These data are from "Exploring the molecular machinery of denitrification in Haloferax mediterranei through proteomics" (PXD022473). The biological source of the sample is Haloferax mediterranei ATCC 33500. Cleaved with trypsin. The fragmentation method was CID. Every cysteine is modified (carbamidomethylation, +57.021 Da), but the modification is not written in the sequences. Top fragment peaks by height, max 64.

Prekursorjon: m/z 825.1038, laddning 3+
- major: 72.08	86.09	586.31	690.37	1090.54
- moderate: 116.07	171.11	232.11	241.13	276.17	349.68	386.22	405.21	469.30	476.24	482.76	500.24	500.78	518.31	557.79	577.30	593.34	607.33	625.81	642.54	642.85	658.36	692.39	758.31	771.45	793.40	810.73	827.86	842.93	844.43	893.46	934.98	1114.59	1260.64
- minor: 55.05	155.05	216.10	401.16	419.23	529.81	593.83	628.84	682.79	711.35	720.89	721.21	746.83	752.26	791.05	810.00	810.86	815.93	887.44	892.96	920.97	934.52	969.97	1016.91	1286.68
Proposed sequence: IPAHVPGVLDDVAVGDEVTIAETR (firm)
Mods: none
Elemental formula: C108H177N29O37
Mass error: +1.4 ppm
Intensity explained: 56%
Protein match: Small ribosomal subunit protein uS17 (rpsQ, I3R7Q0)
Protein positions: 73-96
Organism: Haloferax mediterranei
Precursor neutral mass: 2472.290 Da
Residues the ladder does not order: I1-H4, P6-V8, L9-D11, D16-E17, T19-I20, T23-R24
Peaks accounted for: 72.08 [imm. V], 86.09 [imm. L/I], 171.11 [int(VA)], 276.17 [y2], 386.22 [b8²⁺], 405.21 [y3], 419.23 [b4], 476.24 [y4], 518.31 [b5], 557.79 [b11²⁺], 586.31 [y11-H2O²⁺], 607.33 [b12²⁺], 642.85 [b13²⁺], 690.37 [y6], 692.39 [b14²⁺], 720.89 [b15²⁺], 771.45 [b8], 842.93 [b17²⁺], 892.96 [y17-NH3²⁺], 893.46 [y17-NH3²⁺+i], 920.97 [y18-H2O²⁺], 969.97 [y19-NH3²⁺], 1090.54 [y10], 1114.59 [b11], 1260.64 [y12]